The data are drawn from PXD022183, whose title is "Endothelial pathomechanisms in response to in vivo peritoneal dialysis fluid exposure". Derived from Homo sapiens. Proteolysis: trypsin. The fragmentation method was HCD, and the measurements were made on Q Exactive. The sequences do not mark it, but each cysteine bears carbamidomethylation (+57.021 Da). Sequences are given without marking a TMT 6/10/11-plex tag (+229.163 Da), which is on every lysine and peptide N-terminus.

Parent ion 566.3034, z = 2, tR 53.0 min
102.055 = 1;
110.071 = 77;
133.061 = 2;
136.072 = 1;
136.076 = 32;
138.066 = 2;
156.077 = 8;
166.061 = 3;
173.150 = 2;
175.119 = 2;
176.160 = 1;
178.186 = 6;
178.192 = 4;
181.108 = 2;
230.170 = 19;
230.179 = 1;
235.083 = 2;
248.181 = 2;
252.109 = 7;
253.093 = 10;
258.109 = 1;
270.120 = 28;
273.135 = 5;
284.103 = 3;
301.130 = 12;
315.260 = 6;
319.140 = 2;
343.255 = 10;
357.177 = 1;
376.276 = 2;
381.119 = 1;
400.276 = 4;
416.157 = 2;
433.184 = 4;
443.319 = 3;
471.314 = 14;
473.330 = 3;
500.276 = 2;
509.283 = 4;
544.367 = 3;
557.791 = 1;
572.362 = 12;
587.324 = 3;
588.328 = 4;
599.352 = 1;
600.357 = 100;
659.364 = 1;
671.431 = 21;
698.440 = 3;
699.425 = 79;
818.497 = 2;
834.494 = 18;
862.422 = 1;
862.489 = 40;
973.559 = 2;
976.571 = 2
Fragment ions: y1+ 133.061, y2+ 270.120, y3+ 433.184, b1+ 343.255, b2+ 400.276, b3+ 471.314, b4+ 600.357, b5+ 699.425, b6+ 862.489, b7++ 500.276, y2-H2O+ 252.109, y2-NH3+ 253.093, y3-NH3+ 416.157, a1+ 315.260, a3+ 443.319, a4+ 572.362, a5+ 671.431, a6+ 834.494, precursor-NH3++ 557.791, GAE internal 258.109, YH-CO internal 273.135, YH internal 301.130, GAEV internal 357.177, imm(E) 102.055, imm(H) 110.071, imm(Y) 136.076, tag ion 230.170
Matches:
- IGAEVYHN (confidence 99%)
Monoisotopic mass: 1130.5923 Da
Explained intensity: 87%
Backbone bonds with an ion: 7 of 7
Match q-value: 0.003
From protein: Alpha-enolase (ENO1, P06733)
Position in protein: 184-191
Species: Homo sapiens
Specificity: one end was not made by the enzyme